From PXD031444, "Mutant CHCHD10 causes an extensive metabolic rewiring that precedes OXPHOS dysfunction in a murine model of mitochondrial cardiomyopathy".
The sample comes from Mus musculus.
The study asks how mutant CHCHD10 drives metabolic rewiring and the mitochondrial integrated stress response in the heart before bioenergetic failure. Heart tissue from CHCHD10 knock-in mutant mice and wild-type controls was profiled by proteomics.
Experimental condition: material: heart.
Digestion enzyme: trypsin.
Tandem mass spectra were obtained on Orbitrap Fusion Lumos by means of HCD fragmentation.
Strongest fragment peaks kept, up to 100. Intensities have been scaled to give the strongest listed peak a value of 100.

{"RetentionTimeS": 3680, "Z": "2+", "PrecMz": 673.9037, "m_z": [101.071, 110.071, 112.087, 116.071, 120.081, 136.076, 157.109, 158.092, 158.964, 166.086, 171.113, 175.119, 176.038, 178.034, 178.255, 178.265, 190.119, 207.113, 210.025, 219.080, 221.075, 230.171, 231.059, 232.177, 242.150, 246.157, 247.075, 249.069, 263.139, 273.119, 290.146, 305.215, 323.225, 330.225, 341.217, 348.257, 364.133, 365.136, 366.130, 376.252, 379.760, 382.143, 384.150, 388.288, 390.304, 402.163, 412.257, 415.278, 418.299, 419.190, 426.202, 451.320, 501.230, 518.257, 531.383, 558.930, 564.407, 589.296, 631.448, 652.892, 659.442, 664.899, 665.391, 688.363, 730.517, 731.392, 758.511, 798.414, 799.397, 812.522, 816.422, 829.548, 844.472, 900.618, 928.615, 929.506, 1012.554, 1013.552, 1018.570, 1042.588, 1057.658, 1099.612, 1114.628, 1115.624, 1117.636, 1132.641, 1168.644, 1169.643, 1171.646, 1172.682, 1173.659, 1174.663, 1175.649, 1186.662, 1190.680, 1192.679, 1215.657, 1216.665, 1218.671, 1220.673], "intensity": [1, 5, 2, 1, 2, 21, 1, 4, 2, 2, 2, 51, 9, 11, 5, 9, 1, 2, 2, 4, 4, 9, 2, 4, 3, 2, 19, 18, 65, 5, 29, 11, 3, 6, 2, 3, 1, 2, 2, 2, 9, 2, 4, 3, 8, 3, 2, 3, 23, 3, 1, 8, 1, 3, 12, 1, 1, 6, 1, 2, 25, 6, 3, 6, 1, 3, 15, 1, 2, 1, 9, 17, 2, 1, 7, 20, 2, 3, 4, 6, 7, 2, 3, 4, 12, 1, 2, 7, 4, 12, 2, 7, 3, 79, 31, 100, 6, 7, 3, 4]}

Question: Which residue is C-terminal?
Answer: The residue is arginine (R).

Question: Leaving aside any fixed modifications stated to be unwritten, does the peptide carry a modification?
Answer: Yes. Modification list: a TMTpro tag on the N-terminus.

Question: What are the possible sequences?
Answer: (+304.21)-LLQVAVEDR, 99%

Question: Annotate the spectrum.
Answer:
ion	m/z
y1	175.119
y2	290.146
b3	659.442
b1	418.299
y8	929.506
b5	829.548
b4	758.511
b2	531.383
b8	1172.682
whole tag	305.215
y7	816.422
a1	390.304
b6	928.615
b7	1057.658
y5	589.296
y6	688.363
prec-H2O 2+	664.899
y2-NH3	273.119
y1-NH3	158.092
prec-NH3 2+	665.391
y3-NH3	402.163
y4	518.257
y3	419.190
imm R-NH3	112.087
int LQVA	412.257
int LQV	341.217
y7-NH3	799.397
a6	900.618
y7-H2O	798.414
b5-NH3	812.522
imm Q	101.071
a3	631.448
a4	730.517
y4-NH3	501.230
y1-H2O	157.109

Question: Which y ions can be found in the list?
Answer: y1, y2, y3, y4, y5, y6, y7 and y8.

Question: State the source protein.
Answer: Dystrophin (Dmd, P11531), residues 3019 to 3027.